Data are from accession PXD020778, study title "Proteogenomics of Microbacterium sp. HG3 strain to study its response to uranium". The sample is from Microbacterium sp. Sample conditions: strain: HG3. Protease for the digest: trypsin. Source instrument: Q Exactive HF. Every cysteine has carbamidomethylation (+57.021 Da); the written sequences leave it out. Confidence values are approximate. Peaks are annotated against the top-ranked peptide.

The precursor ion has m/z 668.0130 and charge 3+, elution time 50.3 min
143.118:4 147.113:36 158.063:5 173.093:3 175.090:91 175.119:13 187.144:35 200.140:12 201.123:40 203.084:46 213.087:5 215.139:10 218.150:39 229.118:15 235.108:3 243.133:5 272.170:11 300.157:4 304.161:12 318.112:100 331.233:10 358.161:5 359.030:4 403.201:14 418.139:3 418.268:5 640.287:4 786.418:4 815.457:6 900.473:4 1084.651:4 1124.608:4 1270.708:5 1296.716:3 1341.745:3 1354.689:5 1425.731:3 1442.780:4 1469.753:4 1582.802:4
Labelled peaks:
mz,ion
147.113,y1
218.150,y2
331.233,y3
418.268,y4
815.457,y8
1084.651,y10
1270.708,y12
1341.745,y13
1442.780,y14
786.418,y15++
900.473,y17++
203.084,b2
318.112,b3
200.140,y2-H2O
201.123,y2-NH3
175.090,a2
173.093,TA internal
215.139,LE-CO internal
229.118,DL internal
243.133,LE internal
300.157,ADL internal
358.161,DLE internal
First choice: MADLETAGELRPTQASLAK (confident)
Mods: none | Precursor mass error: -1.5 ppm | Explained intensity: 77% | Backbone bonds with an ion: 12 of 18 | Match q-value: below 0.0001 | Order not shown by the fragments: M1-A2, G8-E9, L10-R11, P12-A15